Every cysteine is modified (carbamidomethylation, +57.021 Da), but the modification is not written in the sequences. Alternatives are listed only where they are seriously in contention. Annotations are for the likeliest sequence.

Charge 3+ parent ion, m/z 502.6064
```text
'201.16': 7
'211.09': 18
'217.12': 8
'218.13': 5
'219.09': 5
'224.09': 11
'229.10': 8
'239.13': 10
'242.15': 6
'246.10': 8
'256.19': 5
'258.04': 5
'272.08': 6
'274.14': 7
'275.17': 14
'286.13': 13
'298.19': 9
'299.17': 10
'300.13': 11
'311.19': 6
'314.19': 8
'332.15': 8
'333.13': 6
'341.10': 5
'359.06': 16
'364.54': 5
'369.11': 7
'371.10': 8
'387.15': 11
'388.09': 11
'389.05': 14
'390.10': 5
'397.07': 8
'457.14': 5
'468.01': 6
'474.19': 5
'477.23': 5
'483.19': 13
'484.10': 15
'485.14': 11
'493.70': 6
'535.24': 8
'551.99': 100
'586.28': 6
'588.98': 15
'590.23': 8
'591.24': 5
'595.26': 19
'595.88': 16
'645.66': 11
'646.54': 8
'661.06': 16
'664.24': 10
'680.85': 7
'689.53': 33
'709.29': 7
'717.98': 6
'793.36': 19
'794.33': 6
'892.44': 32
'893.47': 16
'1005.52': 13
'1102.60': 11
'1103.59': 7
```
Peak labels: 275.17 [y2 +KK], 535.24 [y4 +FL], 664.24 [y5 +E], 793.36 [y6 +E], 892.44 [y7 +V], 298.19 [y7^3+], 1005.52 [y8 +I], 1102.60 [y9 +P], 551.99 [y9^2+], 595.26 [y10^2+ +S], 661.06 [y11^2+ +M], 717.98 [y12^2+ +N], 387.15 [b4-NH3], 483.19 [b5-H2O], 484.10 [b5-NH3], 477.23 [b9-H2O^2+], 388.09 [y3 or y6-H2O^2+], 794.33 [y6 13C], 893.47 [y7 13C], 1103.59 [y9 13C]
Peptide call: ANMSPIVEEFLKK
Chance of being right: 0.99
Elemental formula: C68H112N16O20S
Calculated mass: 1504.7960 Da
Precursor mass error: +0.9 ppm
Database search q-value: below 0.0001
Protein match: Extracellular matrix regulatory protein B (remB, P37525)
Location: 24-36
Measured neutral mass: 1504.797 Da
Residues the ladder does not order: F10-L11

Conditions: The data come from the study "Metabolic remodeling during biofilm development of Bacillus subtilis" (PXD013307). Species: Bacillus subtilis subsp. subtilis NCIB 3610 = ATCC 6051 = DSM 10. Recorded for this sample: strain: NCIB 3610; material: pellicle biofilm cells; time: 28 h. The digestion used trypsin. Fragmentation was carried out by HCD. Fragment masses are of low resolution, good to about 0.5 m/z.